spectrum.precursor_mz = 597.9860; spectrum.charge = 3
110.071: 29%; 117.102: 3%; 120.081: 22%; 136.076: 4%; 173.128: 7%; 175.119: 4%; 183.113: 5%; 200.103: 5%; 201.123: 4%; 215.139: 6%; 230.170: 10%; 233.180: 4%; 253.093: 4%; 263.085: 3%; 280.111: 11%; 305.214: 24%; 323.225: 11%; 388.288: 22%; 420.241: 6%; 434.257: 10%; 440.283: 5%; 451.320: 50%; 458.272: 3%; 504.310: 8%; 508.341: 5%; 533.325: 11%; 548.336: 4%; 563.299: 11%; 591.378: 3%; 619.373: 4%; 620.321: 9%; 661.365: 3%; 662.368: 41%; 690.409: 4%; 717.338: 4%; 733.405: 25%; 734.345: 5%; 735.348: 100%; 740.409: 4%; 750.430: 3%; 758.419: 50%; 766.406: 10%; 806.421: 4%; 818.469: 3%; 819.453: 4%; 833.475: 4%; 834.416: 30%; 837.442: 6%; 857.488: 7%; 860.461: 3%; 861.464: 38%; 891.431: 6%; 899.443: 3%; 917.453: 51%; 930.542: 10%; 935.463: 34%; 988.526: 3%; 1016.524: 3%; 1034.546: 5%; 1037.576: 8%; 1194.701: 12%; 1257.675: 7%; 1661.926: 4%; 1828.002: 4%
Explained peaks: y1 +K[+304.2071] at 451.320, y3 +C[+57.0215]F at 758.419, y4 +V at 857.488, b1 +[+304.2071]-E at 434.257, b2 +E at 563.299, b3 +G at 620.321, b4 +D at 735.348, b5 +V at 834.416, b6 +T at 935.463, y3-H2O at 740.409, b4-H2O at 717.338, b6-H2O at 917.453, b7-H2O at 1016.524, a5 at 806.421, internal VT-CO at 173.128, internal VT-H2O at 183.113, internal VT at 201.123, imm(F) at 120.081, cleaved tag at 305.214
Suggested sequence: [+304.2071]-EEGDVTVC[+57.0215]FK[+304.2071]
Probability: 99%
Modifications: a TMTpro tag on the N-terminus, carbamidomethylation on C8 and a TMTpro tag on K10
Formula: C66[13C]14H128N14[15N]4O25S
Calculated mass: 1790.9370 Da
Backbone bonds with an ion: 8 of 9
Source protein: Dynactin subunit 4 (Dctn4, Q9QUR2)
Location: 418-427
Precursor neutral mass: 1790.936 Da
Residues the ladder does not order: C8-F9

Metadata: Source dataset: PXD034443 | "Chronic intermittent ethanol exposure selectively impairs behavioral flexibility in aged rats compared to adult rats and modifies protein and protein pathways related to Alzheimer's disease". Species of origin: Rattus norvegicus. The sample: material: hippocampus; time: young adult (8 weeks old at start); tmt mix: ethanol gavage and water gavage rats; fraction: 18. Protein cleavage by trypsin. The instrument in this experiment was Q Exactive HF.